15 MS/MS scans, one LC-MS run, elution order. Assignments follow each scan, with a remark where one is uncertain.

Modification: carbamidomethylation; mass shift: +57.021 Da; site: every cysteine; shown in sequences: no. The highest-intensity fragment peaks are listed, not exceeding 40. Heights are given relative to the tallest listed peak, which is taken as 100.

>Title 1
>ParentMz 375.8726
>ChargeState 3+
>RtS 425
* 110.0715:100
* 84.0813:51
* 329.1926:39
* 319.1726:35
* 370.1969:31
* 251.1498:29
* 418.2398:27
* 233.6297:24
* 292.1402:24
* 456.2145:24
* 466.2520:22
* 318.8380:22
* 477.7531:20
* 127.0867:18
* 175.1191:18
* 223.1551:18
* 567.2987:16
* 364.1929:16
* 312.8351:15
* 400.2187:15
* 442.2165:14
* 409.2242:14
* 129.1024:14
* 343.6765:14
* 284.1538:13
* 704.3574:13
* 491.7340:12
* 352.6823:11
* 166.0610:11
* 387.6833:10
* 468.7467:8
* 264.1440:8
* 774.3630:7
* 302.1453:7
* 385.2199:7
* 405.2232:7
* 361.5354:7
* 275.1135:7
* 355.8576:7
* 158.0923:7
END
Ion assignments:
175.1191: y1 +R
329.1926: y3 +GP
466.2520: y4 +H
233.6297: y4²⁺
567.2987: y5 +T
284.1538: y5²⁺
704.3574: y6 +H
352.6823: y6²⁺
409.2242: y7²⁺ +L
477.7531: y8²⁺ +H
318.8380: y8³⁺
158.0923: y1-NH3
343.6765: y6-H2O²⁺
400.2187: y7-H2O²⁺
468.7467: y8-H2O²⁺
292.1402: b2-NH3
405.2232: b3-NH3
370.1969: p-NH3³⁺
223.1551: internal HL-CO
251.1498: internal HL
84.0813: K-NH3 immonium
110.0715: H immonium
Top hit: (+43.01)-KHLHTHGPR (0.99)

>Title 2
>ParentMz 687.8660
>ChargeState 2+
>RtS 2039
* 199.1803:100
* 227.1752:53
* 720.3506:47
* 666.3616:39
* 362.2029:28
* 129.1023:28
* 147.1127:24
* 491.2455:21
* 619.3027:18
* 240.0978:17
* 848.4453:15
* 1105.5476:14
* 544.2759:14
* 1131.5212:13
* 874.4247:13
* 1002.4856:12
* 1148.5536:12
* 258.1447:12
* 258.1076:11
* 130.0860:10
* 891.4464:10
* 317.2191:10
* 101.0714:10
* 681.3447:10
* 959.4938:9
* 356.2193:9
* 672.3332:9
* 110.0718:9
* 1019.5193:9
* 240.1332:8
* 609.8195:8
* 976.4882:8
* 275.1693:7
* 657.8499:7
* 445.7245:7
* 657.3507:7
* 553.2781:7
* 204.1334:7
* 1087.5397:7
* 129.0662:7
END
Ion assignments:
147.1127: y1 +K
275.1693: y2 +Q
362.2029: y3 +S
491.2455: y4 +E
619.3027: y5 +Q
720.3506: y6 +T
848.4453: y7 +K
1105.5476: y9 +EQ
553.2781: y9²⁺
609.8195: y10²⁺ +L
130.0860: y1-NH3
258.1447: y2-NH3
1087.5397: y9-H2O
544.2759: y9-H2O²⁺
129.1023: a1
240.0978: internal EQ-H2O
258.1076: internal EQ
101.0714: Q immonium
Top hit: (+43.01)-LLEQKTQESQK (0.99)

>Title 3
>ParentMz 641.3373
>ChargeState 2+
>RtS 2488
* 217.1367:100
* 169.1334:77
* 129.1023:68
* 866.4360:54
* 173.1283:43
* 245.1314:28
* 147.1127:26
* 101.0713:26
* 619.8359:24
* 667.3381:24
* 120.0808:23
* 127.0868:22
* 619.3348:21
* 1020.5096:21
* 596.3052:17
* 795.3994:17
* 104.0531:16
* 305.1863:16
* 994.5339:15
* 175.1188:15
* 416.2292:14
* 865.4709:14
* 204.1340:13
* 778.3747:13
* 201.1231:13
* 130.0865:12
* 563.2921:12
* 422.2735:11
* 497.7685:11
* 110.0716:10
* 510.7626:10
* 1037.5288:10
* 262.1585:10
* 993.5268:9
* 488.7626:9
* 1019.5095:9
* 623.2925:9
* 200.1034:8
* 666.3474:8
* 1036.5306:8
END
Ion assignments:
147.1127: y1 +K
204.1340: y2 +G
305.1863: y3 +T
596.3052: y5 +YQ
667.3381: y6 +A
795.3994: y7 +Q
866.4360: y8 +A
994.5339: y9 +K
497.7685: y9²⁺
563.2921: y10²⁺ +M
416.2292: b3 +(+43.01)-IMK
130.0865: y1-NH3
778.3747: y7-NH3
488.7626: y9-H2O²⁺
129.1023: a1
101.0713: Q immonium
104.0531: M immonium
Top hit: (+43.01)-IMKAQAYQTGK (0.99)

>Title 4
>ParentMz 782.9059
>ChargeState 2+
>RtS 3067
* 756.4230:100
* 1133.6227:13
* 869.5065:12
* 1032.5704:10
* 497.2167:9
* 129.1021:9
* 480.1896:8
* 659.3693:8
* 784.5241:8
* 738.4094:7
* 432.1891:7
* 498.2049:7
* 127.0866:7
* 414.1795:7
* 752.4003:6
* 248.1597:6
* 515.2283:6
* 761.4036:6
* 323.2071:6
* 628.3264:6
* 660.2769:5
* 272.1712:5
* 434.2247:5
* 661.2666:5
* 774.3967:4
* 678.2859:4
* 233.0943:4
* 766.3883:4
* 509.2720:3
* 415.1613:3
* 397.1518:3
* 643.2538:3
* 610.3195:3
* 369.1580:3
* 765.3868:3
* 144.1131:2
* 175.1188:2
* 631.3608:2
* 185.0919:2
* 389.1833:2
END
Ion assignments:
248.1597: y2 +TK
434.2247: y4 +GE
659.3693: y6 +PK
756.4230: y7 +P
869.5065: y8 +I
1032.5704: y9 +Y
1133.6227: y10 +T
631.3608: y11²⁺ +K
432.1891: b3 +(+43.01)-Q(+0.98)MK
129.1021: y1-H2O
738.4094: y7-H2O
414.1795: b3-H2O
415.1613: b3-NH3
515.2283: b4-H2O
678.2859: b5-H2O
774.3967: p-NH3²⁺
323.2071: internal PPK
509.2720: internal PPKGE
610.3195: internal PPKGET
Top hit: (+43.01)-Q(+0.98)MKTYIPPKGETK (0.99)

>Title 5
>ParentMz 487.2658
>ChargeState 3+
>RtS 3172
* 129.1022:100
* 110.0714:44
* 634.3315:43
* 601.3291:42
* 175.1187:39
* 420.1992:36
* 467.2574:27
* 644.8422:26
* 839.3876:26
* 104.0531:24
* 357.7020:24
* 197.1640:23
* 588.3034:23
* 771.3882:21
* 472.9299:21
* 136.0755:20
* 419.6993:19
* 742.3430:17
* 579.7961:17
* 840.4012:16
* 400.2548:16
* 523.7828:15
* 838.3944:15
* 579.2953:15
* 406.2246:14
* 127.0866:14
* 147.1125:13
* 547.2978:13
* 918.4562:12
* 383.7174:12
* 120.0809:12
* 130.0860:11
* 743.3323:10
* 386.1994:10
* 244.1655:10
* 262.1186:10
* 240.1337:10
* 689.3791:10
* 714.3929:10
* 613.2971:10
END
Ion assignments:
175.1187: y1 +R
547.2978: y4 +QLM
634.3315: y5 +S
771.3882: y6 +H
386.1994: y6²⁺
918.4562: y7 +F
523.7828: y8²⁺ +K
588.3034: y9²⁺ +E
644.8422: y10²⁺ +I
579.2953: y9-H2O²⁺
579.7961: y9-NH3²⁺
104.0531: M immonium
110.0714: H immonium
120.0809: F immonium
Top hit: (+43.01)-KIEKFHSQLMR (0.99)

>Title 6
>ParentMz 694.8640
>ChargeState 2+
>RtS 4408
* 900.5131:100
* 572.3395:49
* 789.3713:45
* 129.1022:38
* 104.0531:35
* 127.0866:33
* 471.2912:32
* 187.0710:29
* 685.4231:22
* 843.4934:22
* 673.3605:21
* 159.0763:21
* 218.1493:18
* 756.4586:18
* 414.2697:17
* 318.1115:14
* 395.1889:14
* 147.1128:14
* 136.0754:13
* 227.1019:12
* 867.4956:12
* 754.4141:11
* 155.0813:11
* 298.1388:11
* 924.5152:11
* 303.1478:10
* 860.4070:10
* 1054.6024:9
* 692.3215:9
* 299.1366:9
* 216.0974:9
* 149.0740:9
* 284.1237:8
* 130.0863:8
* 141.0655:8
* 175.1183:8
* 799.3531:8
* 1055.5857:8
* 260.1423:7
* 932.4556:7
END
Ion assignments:
147.1128: y1 +K
218.1493: y2 +A
414.2697: y4 +PV
471.2912: y5 +G
572.3395: y6 +T
685.4231: y7 +I
756.4586: y8 +A
843.4934: y9 +S
900.5131: y10 +G
187.0710: b2 +GE
318.1115: b3 +M
129.1022: y1-H2O
130.0863: y1-NH3
159.0763: a2
127.0866: internal GP-CO
155.0813: internal GP
216.0974: internal GSA
303.1478: internal MK(+43.01)
104.0531: M immonium
Top hit: GEMK(+43.01)GSAITGPVAK (0.80) or (+43.01)-GEMKGSAITGPVAK (0.15)

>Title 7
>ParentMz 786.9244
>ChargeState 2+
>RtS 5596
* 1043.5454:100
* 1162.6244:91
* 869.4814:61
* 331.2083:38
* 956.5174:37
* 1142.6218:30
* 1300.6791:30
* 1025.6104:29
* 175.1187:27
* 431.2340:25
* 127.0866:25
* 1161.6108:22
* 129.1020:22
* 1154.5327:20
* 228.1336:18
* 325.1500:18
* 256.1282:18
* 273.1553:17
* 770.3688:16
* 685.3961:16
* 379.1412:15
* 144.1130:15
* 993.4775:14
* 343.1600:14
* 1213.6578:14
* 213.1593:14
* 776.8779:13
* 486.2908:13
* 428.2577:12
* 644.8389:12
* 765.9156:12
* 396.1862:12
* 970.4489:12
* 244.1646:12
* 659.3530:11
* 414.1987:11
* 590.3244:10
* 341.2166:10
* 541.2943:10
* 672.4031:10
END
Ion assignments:
175.1187: y1 +R
431.2340: y3 +QQ
659.3530: y5 +LD
869.4814: y7 +PL
956.5174: y8 +S
1043.5454: y9 +S
1213.6578: y11 +AV
1300.6791: y12 +S
273.1553: b2 +(+43.01)-KT
1142.6218: b11
256.1282: b2-NH3
343.1600: b3-NH3
414.1987: b4-NH3
144.1130: a1
Top hit: (+43.01)-KTSAVSSPLLDQQR (0.99)

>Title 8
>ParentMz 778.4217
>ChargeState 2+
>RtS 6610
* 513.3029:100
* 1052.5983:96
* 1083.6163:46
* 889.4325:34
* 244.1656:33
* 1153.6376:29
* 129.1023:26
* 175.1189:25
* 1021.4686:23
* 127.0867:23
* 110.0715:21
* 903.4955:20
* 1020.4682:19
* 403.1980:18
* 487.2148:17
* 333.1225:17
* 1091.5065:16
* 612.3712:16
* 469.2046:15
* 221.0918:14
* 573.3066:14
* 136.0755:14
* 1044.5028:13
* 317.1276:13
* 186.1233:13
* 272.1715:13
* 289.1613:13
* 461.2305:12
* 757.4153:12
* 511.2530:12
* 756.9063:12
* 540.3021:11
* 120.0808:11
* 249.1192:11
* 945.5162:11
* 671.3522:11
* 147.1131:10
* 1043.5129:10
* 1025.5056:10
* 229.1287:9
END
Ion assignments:
147.1131: y1 +K
244.1656: y2 +P
513.3029: y5 +PTA
612.3712: y6 +V
1052.5983: y10
1153.6376: y11 +T
403.1980: b4
129.1023: y1-H2O
487.2148: b5-NH3
540.3021: internal PETLV
Top hit: (+43.01)-SSGKTPETLVPTAPK (0.90)

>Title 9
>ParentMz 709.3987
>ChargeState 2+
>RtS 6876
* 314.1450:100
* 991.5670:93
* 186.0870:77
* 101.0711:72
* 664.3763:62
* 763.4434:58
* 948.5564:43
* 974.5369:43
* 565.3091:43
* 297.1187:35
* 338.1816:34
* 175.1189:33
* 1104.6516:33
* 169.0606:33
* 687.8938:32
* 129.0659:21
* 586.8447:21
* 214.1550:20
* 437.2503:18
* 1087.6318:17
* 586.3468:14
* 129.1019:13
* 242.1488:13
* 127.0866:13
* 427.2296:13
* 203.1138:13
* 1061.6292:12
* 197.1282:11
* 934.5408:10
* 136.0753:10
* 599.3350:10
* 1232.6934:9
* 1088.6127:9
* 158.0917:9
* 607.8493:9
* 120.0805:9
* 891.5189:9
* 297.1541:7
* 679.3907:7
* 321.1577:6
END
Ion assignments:
175.1189: y1 +R
338.1816: y2 +Y
437.2503: y3 +V
565.3091: y4 +Q
664.3763: y5 +V
763.4434: y6 +V
934.5408: y7 +K(+43.01)
991.5670: y8 +G
1104.6516: y9 +I
186.0870: b2 +GQ
314.1450: b3 +Q
427.2296: b4 +I
321.1577: y2-NH3
974.5369: y8-NH3
1087.6318: y9-NH3
169.0606: b2-NH3
297.1187: b3-NH3
158.0917: a2
214.1550: internal QI-CO
242.1488: internal QI
101.0711: Q immonium
136.0753: Y immonium
Top hit: GQQIGK(+43.01)VVQVYR (0.99)

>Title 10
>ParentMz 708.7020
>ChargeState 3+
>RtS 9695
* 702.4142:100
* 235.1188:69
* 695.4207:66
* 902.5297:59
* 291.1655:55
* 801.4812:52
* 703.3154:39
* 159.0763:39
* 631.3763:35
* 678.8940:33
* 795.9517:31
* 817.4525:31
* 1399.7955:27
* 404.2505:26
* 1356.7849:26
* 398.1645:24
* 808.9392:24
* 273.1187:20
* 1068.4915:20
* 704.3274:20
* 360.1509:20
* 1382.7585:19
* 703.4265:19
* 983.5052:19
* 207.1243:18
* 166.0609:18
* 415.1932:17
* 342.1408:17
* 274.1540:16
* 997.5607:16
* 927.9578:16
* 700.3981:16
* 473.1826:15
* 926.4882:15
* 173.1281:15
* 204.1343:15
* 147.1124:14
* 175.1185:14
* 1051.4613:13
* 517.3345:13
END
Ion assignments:
147.1124: y1 +K
204.1343: y2 +G
291.1655: y3 +S
404.2505: y4 +L
517.3345: y5 +L
631.3763: y6 +N
702.4142: y7 +A
801.4812: y8 +V
902.5297: y9 +T
1399.7955: y14
700.3981: y14²⁺
817.4525: y16²⁺ +PH
926.4882: y18²⁺ +SM
983.5052: y19²⁺ +N
159.0763: b2 +TG
273.1187: b3 +N
360.1509: b4 +S
1051.4613: b11
1382.7585: y14-NH3
808.9392: y16-NH3²⁺
342.1408: b4-H2O
473.1826: b5-H2O
207.1243: internal PH-CO
235.1188: internal PH
Top hit: TGNSMPHPATGK(+43.01)TVANLLSGK (0.99)

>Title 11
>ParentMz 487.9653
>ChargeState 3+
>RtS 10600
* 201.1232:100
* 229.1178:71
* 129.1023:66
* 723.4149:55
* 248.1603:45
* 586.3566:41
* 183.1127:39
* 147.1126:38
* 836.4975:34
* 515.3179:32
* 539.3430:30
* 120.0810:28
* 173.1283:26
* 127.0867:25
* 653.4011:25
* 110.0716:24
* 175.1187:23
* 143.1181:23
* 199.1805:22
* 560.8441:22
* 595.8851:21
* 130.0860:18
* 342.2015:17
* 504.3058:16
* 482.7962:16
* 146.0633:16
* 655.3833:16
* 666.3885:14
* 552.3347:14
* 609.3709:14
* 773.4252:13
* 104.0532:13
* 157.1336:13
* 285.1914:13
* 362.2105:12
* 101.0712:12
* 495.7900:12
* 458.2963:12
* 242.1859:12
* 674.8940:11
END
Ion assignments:
147.1126: y1 +K
248.1603: y2 +T
458.2963: y4 +PI
515.3179: y5 +G
586.3566: y6 +A
723.4149: y7 +H
362.2105: y7²⁺
836.4975: y8 +I
482.7962: y9²⁺ +K
539.3430: y10²⁺ +L
595.8851: y11²⁺ +I
653.4011: y12²⁺ +D
130.0860: y1-NH3
129.1023: a1
201.1232: internal DI-CO
229.1178: internal DI
242.1859: internal LK
342.2015: internal DIL
110.0716: H immonium
Top hit: (+43.01)-LDILKIHAGPITK (0.90) or LDILK(+43.01)IHAGPITK (0.05)

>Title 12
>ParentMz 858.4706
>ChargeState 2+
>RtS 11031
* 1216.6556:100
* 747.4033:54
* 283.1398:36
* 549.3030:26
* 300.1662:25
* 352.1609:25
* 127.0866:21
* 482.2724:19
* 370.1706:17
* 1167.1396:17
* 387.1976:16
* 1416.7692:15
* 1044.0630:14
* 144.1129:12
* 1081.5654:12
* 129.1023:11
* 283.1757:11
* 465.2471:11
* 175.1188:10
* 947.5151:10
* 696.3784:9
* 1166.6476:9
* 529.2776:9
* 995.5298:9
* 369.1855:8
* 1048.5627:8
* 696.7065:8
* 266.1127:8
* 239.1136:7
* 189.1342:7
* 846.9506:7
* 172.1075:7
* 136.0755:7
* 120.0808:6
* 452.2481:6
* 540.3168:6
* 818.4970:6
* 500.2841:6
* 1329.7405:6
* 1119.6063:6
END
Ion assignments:
452.2481: y4
549.3030: y5 +P
747.4033: y7 +PT
947.5151: y9 +SI
1048.5627: y10 +T
1119.6063: y11 +A
1216.6556: y12 +P
1329.7405: y13 +L
1416.7692: y14 +S
172.1075: b1 +(+43.01)-K
300.1662: b2 +Q
387.1976: b3 +S
500.2841: b4 +L
129.1023: y1-H2O
283.1398: b2-NH3
369.1855: b3-H2O
370.1706: b3-NH3
482.2724: b4-H2O
144.1129: a1
120.0808: F immonium
Top hit: (+43.01)-KQSLPATSIPTPASFK (0.98)

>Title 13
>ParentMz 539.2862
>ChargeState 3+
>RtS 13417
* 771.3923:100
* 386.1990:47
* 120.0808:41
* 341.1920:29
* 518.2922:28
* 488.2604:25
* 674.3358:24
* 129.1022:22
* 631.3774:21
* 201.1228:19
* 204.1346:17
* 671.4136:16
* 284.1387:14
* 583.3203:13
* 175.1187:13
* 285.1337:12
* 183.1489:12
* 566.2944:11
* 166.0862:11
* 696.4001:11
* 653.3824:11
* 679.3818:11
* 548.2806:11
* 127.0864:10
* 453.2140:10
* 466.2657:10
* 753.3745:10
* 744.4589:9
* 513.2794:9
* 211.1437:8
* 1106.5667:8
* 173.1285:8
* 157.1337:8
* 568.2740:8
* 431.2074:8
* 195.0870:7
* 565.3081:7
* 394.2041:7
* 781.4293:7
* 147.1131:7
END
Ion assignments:
147.1131: y1 +K
204.1346: y2 +G
341.1920: y3 +H
488.2604: y4 +F
674.3358: y5 +W
771.3923: y6 +P
386.1990: y6²⁺
129.1022: y1-H2O
583.3203: b6-H2O
696.4001: b7-H2O
173.1285: internal LS-CO
195.0870: internal HG
201.1228: internal LS
284.1387: internal PW
285.1337: internal FH
431.2074: internal PWF
120.0808: F immonium
Top hit: (+43.01)-AGTKLSLMPWFHGK (0.90)

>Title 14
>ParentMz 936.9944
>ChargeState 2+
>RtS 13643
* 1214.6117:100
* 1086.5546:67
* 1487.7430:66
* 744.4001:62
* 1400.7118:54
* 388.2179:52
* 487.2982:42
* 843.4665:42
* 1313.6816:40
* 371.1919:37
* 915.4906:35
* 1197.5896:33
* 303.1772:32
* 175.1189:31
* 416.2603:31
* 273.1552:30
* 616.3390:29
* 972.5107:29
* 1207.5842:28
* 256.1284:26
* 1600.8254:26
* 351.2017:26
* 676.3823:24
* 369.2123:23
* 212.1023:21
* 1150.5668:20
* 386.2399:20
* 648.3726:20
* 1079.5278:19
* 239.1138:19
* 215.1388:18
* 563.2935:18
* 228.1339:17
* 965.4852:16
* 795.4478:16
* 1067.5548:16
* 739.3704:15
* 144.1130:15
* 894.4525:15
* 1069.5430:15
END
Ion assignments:
175.1189: y1 +R
303.1772: y2 +Q
416.2603: y3 +L
487.2982: y4 +A
616.3390: y5 +E
744.4001: y6 +Q
843.4665: y7 +V
972.5107: y8 +E
1086.5546: y9 +N
1214.6117: y10 +Q
1313.6816: y11 +V
1400.7118: y12 +S
1487.7430: y13 +S
1600.8254: y14 +L
273.1552: b2 +(+43.01)-KT
386.2399: b3 +L
1197.5896: y10-NH3
256.1284: b2-NH3
369.2123: b3-NH3
144.1130: a1
215.1388: internal TL
228.1339: internal VQ
Top hit: (+43.01)-KTLSSVQNEVQEALQR (0.99)

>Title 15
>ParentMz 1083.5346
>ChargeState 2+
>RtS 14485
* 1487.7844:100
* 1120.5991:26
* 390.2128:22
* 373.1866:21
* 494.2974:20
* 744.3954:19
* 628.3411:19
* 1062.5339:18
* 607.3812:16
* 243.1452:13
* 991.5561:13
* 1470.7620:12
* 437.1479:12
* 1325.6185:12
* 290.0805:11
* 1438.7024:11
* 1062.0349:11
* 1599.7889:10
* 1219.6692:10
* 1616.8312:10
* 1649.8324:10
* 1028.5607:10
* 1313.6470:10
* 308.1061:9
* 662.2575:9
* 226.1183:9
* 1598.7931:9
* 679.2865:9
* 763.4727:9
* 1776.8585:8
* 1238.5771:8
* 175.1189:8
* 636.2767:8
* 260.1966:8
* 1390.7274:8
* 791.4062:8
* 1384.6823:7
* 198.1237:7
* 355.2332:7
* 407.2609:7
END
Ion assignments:
260.1966: y2 +IK
407.2609: y3 +F
494.2974: y4 +S
607.3812: y5 +L
763.4727: y7 +GV
991.5561: y9 +NN
1120.5991: y10 +E
1219.6692: y11 +V
1390.7274: y13 +GN
1487.7844: y14 +P
744.3954: y14²⁺
1616.8312: y15 +E
1776.8585: y16 +C
243.1452: b2 +(+43.01)-KA
390.2128: b3 +F
679.2865: b5 +CE
1470.7620: y14-NH3
1599.7889: y15-NH3
226.1183: b2-NH3
373.1866: b3-NH3
662.2575: b5-NH3
636.2767: b11-H2O²⁺
290.0805: internal CE
308.1061: internal FC
437.1479: internal FCE
Top hit: (+43.01)-KAFCEPGNVENNGVLSFIK (0.99)

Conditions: Derived from Homo sapiens. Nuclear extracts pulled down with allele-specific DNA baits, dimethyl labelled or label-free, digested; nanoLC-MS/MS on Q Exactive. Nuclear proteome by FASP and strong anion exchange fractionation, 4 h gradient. Sample conditions: strain: LoVo. Proteins were cut into peptides with trypsin. The spectra were recorded with HCD fragmentation.